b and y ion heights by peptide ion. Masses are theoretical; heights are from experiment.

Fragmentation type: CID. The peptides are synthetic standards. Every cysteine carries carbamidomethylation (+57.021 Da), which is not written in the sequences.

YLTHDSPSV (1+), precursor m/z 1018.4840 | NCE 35
389.203	3	y4
515.261	10	b4
630.288	44	b5
641.289	23	y6
717.320	100	b6
742.337	38	y7
814.373	7	b7
855.421	3	y8
901.405	20	b8

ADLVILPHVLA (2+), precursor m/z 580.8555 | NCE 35
300.155	20	b3
381.747	8	y7^2+
399.224	43	b4
439.266	4	y4
479.790	13	b9^2+
487.823	8	y9^2+
512.308	52	b5
536.319	100	y5
545.337	2	y10^2+
625.392	51	b6
649.403	76	y6
722.445	2	b7
762.487	95	y7
859.504	1	b8
861.556	16	y8
958.572	14	b9
974.640	2	y9
1071.656	2	b10

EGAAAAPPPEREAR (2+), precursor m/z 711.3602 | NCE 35
246.156	10	y2
258.108	3	b3
375.199	3	y3
400.183	6	b5
427.728	3	y7^2+
471.220	6	b6
476.254	55	y8^2+
511.773	13	y9^2+
531.300	16	y4
547.291	3	y10^2+
582.810	6	y11^2+
618.328	10	y12^2+
646.839	100	y13^2+
660.342	3	y5
665.325	6	b8
757.395	6	y6
854.448	10	y7
891.421	19	b10
951.501	45	y8
1022.538	6	y9
1176.564	23	b12
1247.601	13	b13

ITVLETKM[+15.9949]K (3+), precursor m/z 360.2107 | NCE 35
215.139	12	b2
262.149	11	y4^2+
383.212	8	y6^2+
432.747	95	y7^2+
483.270	100	y8^2+
652.333	2	y5
765.417	1	y6

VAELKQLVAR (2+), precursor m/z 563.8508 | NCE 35
171.113	16	b2
175.119	44	y1
246.156	16	y2
271.171	22	b5^2+
300.155	31	b3
335.200	3	b6^2+
345.224	34	y3
357.735	12	y6^2+
391.742	6	b7^2+
413.239	28	b4
414.277	38	y7^2+
441.276	25	b8^2+
458.309	44	y4
476.795	12	b9^2+
478.798	56	y8^2+
514.317	59	y9^2+
541.334	50	b5
586.367	100	y5
669.393	22	b6
714.462	81	y6
782.477	12	b7
827.546	47	y7
881.545	16	b8
952.583	16	b9
956.589	16	y8

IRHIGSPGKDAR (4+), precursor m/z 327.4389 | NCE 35
123.582	2	y2^2+
163.764	2	y4^3+
175.119	9	y1
181.095	7	y3^2+
204.129	19	b3^2+
215.122	1	y6^3+
245.143	12	y4^2+
246.156	100	y2
254.485	2	b7^3+
260.671	9	b4^2+
270.192	12	b2
273.653	2	y5^2+
289.182	10	b5^2+
300.835	52	y9^3+
316.191	10	b9^3+
322.180	13	y6^2+
332.698	17	b6^2+
346.521	20	y10^3+
354.533	59	b10^3+
361.183	76	y3
365.696	19	y7^2+
378.212	6	b11^3+
381.224	3	b7^2+
394.206	97	y8^2+
398.555	44	y11^3+
407.251	89	b3
409.735	83	b8^2+
450.749	32	y9^2+
473.783	8	b9^2+
489.278	4	y4
520.335	6	b4
546.299	7	y5
577.357	4	b5
643.352	3	y6
664.389	8	b6

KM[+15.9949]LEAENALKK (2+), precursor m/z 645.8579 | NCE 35
275.208	6	y2
276.138	3	b2
452.216	3	b8^2+
459.329	8	y4
508.758	3	b9^2+
518.264	6	b4
572.805	19	b10^2+
573.372	17	y5
581.810	100	y10^2+
589.301	8	b5
702.414	6	y6
718.344	6	b6
773.452	17	y7
902.494	14	y8
903.424	11	b8
1015.578	22	y9
1016.508	39	b9
1144.603	25	b10
1162.614	19	y10

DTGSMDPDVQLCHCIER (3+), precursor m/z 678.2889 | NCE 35
217.082	5	b2
361.135	4	b4
492.176	3	b5
558.258	3	y8^2+
607.203	7	b6
607.792	4	y9^2+
714.335	42	y5
771.345	45	y12^2+
836.866	43	y13^2+
880.382	20	y14^2+
908.892	100	y15^2+

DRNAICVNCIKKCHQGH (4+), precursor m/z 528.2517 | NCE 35
156.077	5	y1
213.098	2	y2
229.111	2	b4^2+
272.135	15	b2
285.653	4	b5^2+
298.817	1	y7^3+
319.627	1	y5^2+
336.512	1	y8^3+
341.157	3	y3
365.669	4	b6^2+
383.674	3	y6^2+
386.178	5	b3
389.855	3	y9^3+
415.203	2	b7^2+
427.869	9	y10^3+
447.722	6	y7^2+
448.889	4	b11^3+
457.215	44	b4
460.892	10	y11^3+
472.224	3	b8^2+
478.216	5	y4
491.587	3	b12^3+
504.264	14	y8^2+
514.236	28	y12^3+
552.240	8	b9^2+
570.299	30	b5
575.610	5	y14^3+
584.279	24	y9^2+
590.617	8	b14^3+
608.782	2	b10^2+
613.624	2	y15^3+
633.303	10	b15^3+
638.246	5	y5
641.301	67	y10^2+
652.310	16	b16^3+
690.835	32	y11^2+
730.330	12	b6
736.877	2	b12^2+
766.341	3	y6
770.850	100	y12^2+
827.392	4	y13^2+
829.398	4	b7
894.436	2	y7

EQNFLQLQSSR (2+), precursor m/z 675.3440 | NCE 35
258.108	4	b2
262.151	9	y2
349.183	57	y3
372.151	2	b3
477.242	63	y4
489.772	1	y8^2+
519.220	9	b4
546.793	9	y9^2+
590.326	97	y5
610.823	6	y10^2+
632.304	13	b5
718.384	100	y6
760.362	8	b6
831.468	90	y7
873.446	9	b7
978.537	18	y8
1001.505	11	b8
1088.537	4	b9
1092.580	22	y9
1175.569	2	b10

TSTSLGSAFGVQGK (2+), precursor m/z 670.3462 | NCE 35
204.134	6	y2
332.193	16	y3
353.698	2	y7^2+
377.167	1	b4
431.261	5	y4
482.267	4	y10^2+
488.283	32	y5
490.251	14	b5
525.783	2	y11^2+
547.272	3	b6
576.306	25	y12^2+
619.822	2	y13^2+
634.304	10	b7
635.351	34	y6
705.341	8	b8
706.388	21	y7
793.420	19	y8
850.442	100	y9
852.410	11	b9
909.431	3	b10
963.526	15	y10
1008.500	17	b11
1050.558	11	y11
1136.558	12	b12
1151.605	4	y12
1193.580	4	b13

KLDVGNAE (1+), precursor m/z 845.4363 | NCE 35
333.140	3	y3
357.213	15	b3
390.162	4	y4
456.282	32	b4
489.230	23	y5
513.303	23	b5
604.257	19	y6
627.346	29	b6
698.383	100	b7
717.341	16	y7